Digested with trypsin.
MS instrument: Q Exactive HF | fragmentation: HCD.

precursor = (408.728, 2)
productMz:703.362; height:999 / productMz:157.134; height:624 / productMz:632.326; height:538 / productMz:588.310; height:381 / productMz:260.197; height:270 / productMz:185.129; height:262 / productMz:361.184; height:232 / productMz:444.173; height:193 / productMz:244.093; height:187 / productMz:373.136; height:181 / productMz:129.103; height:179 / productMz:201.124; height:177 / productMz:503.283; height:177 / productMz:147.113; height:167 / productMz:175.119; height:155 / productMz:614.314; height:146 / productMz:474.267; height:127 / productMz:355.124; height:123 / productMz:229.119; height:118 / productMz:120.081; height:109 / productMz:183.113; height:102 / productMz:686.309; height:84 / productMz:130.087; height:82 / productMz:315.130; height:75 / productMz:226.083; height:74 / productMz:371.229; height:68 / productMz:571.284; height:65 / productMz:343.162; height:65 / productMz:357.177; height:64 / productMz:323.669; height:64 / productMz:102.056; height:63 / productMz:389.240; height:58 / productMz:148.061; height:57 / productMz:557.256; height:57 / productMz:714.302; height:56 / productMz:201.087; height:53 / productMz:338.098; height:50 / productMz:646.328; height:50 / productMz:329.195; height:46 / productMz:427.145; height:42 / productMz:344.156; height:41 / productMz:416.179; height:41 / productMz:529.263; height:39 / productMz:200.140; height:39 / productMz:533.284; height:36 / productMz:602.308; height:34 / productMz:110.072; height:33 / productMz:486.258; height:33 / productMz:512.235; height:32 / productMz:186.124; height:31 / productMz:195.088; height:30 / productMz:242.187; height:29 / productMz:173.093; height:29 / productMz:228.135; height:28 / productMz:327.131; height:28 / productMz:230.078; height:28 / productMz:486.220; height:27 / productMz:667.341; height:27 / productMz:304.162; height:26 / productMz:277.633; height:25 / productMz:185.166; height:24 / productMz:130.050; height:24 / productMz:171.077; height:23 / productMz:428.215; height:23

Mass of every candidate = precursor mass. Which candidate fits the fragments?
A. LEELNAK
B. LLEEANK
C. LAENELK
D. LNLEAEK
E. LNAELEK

Answer: C (LAENELK).

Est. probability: 99%
Annotated peaks: {"imm E": 102.06, "y1-H2O": 129.10, "y1-NH3": 130.09, "y1": 147.11, "a2": 157.13, "internal AE-CO": 173.09, "b2": 185.13, "internal AE": 201.09, "internal EN-H2O": 226.08, "y2-H2O": 242.19, "internal EN": 244.09, "y2": 260.20, "internal AEN": 315.13, "internal ENE-H2O": 355.12, "internal NEL": 357.18, "y3-H2O": 371.23, "internal ENE": 373.14, "y3": 389.24, "b4": 428.22, "internal AENE": 444.17, "internal ENEL": 486.22, "y4-NH3": 486.26, "y4": 503.28, "a5": 529.26, "b5": 557.26, "y5-H2O": 614.31, "y5": 632.33, "y6": 703.36}